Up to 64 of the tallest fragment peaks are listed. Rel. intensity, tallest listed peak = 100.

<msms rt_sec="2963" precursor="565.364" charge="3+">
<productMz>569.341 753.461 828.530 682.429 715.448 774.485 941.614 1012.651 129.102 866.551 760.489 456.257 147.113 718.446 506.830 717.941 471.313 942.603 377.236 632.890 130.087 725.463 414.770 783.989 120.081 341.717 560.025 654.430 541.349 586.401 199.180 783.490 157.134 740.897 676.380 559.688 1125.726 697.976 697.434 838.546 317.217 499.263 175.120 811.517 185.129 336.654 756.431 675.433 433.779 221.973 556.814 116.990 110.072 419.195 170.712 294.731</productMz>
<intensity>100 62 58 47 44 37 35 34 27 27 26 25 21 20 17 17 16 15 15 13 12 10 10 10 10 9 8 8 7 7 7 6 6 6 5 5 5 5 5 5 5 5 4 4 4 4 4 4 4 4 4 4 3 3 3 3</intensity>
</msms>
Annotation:
y(1)	147.113
y(3)	317.217
y(5)	586.401
y(6)	715.448
y(7)	828.530
y(7)++	414.770
y(8)	941.614
y(8)++	471.313
y(9)	1012.651
y(9)++	506.830
y(10)	1125.726
b(4)	456.257
b(5)	569.341
b(6)	682.429
b(6)++	341.717
b(7)	753.461
b(7)++	377.236
b(8)	866.551
b(8)++	433.779
b(11)++	632.890
b(13)++	717.941
b(14)++	774.485
y(1)-H2O	129.102
y(1)-NH3	130.087
y(6)-H2O	697.434
y(12)-H2O++	675.433
y(14)-H2O++	760.489
a(5)	541.349
a(6)	654.430
a(7)	725.463
a(8)	838.546
precursor-NH3+++	559.688
internal IA-CO	157.134
internal IA	185.129
precursor-NH3+++ isotope	560.025
b(13)++ isotope	718.446
Match: RGIELIALLERIGLK (99%)
Modified residues: none | Elemental formula: C77H140N22O20 | Intensity explained: 88% | Bond coverage: 11 of 14 | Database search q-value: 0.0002 | Taxon: Akkermansia muciniphila | Measured neutral mass: 1693.070 Da | Order taken from the database: R1-E4

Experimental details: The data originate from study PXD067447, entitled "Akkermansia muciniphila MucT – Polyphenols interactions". Source organism: Akkermansia muciniphila ATCC BAA-835. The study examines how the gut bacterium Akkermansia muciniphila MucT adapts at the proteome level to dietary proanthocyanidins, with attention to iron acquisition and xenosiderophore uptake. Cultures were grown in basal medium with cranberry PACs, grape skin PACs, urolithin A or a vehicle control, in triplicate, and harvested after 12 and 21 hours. The sample: strain: MucT (ATCC BAA-835); material: cells; medium: basal medium; treatment: vehicle control; time: 12 h. Proteins were proteolysed with trypsin. The measurements used Orbitrap Exploris 480 as the mass spectrometer and HCD for fragmentation.